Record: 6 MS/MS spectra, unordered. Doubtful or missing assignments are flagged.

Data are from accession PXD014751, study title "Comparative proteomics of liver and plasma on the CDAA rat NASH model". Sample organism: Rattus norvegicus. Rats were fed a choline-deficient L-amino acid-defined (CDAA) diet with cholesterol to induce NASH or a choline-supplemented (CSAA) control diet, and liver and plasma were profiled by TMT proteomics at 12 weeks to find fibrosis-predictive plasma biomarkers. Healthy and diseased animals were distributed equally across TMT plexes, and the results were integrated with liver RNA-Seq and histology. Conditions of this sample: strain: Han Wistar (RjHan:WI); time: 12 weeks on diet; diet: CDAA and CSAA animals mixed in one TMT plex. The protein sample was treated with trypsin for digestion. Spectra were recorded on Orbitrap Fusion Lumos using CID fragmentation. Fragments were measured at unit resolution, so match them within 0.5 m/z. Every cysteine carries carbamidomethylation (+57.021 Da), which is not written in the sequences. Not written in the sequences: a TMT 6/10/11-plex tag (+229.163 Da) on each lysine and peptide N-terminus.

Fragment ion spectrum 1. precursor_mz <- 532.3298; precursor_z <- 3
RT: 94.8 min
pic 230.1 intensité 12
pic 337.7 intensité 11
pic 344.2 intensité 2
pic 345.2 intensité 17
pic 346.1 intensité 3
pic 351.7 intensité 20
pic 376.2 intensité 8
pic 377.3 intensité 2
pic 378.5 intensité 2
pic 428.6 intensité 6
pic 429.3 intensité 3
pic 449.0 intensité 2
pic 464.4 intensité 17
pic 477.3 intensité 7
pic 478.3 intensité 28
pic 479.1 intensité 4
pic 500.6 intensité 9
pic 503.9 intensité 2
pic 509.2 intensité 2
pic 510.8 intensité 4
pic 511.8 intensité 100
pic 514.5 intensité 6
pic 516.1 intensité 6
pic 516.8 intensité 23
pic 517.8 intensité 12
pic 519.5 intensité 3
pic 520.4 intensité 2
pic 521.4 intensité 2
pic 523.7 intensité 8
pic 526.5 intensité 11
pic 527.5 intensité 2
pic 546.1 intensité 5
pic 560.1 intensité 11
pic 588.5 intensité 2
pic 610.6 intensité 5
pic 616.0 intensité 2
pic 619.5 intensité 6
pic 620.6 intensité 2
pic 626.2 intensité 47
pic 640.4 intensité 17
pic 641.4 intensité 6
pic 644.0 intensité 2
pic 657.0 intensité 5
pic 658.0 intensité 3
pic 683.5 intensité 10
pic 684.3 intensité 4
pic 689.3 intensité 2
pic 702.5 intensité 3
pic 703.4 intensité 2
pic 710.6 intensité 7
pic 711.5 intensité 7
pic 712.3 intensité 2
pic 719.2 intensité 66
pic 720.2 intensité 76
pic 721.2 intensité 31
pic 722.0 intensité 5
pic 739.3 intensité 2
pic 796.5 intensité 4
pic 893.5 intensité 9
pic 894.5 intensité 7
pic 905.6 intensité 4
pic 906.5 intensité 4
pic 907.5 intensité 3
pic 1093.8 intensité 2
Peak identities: nothing assigned
Peptide: unassigned

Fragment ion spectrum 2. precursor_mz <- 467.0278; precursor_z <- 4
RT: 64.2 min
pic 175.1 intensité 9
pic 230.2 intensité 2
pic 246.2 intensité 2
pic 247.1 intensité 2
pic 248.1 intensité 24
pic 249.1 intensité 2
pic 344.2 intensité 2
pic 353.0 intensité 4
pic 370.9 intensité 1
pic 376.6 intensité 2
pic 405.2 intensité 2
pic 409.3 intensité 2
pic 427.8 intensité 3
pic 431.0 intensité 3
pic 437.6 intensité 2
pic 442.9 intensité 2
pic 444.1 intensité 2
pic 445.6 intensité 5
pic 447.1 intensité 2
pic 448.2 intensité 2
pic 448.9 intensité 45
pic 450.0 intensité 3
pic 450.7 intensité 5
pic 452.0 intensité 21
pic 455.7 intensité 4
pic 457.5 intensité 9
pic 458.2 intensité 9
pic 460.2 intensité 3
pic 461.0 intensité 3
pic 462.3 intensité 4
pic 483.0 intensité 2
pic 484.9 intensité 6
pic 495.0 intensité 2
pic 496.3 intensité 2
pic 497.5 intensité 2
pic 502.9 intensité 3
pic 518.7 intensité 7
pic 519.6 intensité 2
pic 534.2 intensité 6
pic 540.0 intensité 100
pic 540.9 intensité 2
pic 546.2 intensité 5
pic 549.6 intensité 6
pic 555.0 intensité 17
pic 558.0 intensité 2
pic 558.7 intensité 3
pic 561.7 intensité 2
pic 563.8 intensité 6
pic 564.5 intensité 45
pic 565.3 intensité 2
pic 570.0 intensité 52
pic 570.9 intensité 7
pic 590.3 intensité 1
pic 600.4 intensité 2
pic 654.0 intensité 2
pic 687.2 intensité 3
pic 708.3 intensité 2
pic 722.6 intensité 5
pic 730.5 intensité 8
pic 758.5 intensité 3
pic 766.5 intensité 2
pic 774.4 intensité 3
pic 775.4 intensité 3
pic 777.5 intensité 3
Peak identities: nothing assigned
Peptide: no peptide assigned

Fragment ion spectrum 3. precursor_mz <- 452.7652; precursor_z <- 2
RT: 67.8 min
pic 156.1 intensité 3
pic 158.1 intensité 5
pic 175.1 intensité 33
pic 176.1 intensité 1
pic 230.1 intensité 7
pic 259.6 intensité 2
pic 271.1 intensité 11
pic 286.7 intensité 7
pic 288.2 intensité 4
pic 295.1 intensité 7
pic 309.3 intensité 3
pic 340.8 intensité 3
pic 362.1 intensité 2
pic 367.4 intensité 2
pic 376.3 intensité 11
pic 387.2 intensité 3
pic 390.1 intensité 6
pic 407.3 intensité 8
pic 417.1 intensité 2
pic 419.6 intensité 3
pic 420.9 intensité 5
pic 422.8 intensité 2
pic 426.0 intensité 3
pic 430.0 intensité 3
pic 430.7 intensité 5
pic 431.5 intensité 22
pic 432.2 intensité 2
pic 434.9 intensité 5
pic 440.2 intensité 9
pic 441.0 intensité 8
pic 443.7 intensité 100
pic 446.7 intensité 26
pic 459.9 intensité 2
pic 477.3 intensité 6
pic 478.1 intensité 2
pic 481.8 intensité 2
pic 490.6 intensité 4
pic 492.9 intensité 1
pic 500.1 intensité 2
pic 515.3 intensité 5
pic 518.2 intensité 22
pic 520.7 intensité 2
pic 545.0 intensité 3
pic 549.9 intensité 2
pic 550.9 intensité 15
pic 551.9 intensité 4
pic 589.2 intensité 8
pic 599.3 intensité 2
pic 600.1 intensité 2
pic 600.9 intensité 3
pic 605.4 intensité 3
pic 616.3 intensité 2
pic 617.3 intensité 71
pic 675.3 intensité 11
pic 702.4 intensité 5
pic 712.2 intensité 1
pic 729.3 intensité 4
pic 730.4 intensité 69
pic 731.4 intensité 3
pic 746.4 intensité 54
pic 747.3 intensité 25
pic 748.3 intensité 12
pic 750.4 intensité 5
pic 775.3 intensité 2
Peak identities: nothing assigned
Peptide: unidentified

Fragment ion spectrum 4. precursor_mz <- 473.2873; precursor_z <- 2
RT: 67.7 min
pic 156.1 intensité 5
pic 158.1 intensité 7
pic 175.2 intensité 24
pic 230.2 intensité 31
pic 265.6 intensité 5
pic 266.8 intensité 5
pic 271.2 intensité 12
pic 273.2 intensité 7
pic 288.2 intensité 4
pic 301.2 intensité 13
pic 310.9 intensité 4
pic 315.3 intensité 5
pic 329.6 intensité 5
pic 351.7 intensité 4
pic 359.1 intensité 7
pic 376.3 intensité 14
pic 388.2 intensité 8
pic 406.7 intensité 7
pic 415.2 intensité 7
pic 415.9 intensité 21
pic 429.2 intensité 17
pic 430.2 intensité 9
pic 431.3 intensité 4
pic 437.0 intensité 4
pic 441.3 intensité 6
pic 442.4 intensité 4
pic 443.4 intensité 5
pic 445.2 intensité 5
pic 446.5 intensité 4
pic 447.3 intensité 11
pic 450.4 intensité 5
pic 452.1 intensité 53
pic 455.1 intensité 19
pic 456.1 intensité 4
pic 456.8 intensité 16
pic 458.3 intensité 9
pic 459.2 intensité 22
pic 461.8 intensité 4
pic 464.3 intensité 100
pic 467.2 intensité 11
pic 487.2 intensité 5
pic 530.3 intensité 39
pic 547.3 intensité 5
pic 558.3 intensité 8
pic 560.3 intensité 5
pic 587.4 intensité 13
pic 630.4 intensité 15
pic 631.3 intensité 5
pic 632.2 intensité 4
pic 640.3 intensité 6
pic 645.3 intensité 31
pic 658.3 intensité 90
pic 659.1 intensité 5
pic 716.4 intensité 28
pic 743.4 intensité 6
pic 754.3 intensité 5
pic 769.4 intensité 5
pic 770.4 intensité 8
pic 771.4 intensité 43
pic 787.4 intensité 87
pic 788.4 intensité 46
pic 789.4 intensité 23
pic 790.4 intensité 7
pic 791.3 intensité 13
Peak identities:
- 464.3: parent-H2O++
- 658.3: b5
- 771.4: b6
- 530.3: b4
- 645.3: y6
- 175.2: y1
- 459.2: b3
- 301.2: b1
- 271.2: y2-NH3
- 558.3: y5
- 388.2: b2
- 158.1: y1-NH3
- 273.2: a1
- 743.4: a6
- 640.3: b5-H2O
- 441.3: b3-H2O
- 754.3: b6-NH3
- 487.2: y4
- 288.2: y2
Peptide: ASAAQLR (90%)
Elemental formula: C37[13C]4H73N12[15N]O12; Calculated mass: 944.5606 Da; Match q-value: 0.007; Order not shown by the fragments: none

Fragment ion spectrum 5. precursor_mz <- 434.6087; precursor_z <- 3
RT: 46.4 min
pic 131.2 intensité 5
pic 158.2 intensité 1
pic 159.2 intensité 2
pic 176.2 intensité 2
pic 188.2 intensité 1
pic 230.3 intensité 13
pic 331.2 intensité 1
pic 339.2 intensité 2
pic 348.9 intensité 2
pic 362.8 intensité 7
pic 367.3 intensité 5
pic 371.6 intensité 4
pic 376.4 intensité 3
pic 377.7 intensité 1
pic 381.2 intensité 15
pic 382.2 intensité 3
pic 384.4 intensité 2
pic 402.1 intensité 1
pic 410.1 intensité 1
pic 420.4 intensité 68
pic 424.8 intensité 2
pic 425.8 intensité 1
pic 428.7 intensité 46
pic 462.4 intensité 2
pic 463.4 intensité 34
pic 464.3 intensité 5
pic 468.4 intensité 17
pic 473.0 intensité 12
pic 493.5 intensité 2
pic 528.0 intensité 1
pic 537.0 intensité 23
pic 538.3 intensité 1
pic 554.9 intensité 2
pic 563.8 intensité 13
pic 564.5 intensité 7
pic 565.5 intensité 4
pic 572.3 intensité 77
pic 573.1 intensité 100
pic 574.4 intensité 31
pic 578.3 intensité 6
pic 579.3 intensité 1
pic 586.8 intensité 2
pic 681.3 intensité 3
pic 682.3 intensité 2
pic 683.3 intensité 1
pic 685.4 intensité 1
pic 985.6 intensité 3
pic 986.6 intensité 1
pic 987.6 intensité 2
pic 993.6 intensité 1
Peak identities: nothing assigned
Peptide: no confident match

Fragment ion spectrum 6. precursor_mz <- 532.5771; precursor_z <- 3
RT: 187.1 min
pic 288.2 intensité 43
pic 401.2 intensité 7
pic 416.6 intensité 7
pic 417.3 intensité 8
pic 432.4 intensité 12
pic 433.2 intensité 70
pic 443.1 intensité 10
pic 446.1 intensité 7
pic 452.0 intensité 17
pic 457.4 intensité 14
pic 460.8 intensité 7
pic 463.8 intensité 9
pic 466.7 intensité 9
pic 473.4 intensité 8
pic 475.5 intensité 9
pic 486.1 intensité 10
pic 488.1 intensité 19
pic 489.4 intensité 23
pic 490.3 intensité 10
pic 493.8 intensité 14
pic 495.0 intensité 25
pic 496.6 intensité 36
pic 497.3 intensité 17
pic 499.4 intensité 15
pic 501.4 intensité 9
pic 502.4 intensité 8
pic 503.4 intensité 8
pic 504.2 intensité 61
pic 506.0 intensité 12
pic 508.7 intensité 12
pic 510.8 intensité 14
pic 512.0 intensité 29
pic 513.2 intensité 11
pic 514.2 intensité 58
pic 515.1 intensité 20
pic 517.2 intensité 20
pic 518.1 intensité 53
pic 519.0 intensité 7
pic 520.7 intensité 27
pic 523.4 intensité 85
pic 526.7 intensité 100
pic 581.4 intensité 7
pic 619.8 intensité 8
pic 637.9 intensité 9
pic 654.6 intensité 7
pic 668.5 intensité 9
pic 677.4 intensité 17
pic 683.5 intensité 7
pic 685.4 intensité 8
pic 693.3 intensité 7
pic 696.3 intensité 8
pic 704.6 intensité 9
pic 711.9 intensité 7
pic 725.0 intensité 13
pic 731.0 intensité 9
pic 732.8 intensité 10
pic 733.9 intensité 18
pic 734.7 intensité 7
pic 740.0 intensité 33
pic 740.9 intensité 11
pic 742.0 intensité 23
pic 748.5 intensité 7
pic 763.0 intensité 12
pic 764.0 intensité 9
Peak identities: nothing assigned
Peptide: not identified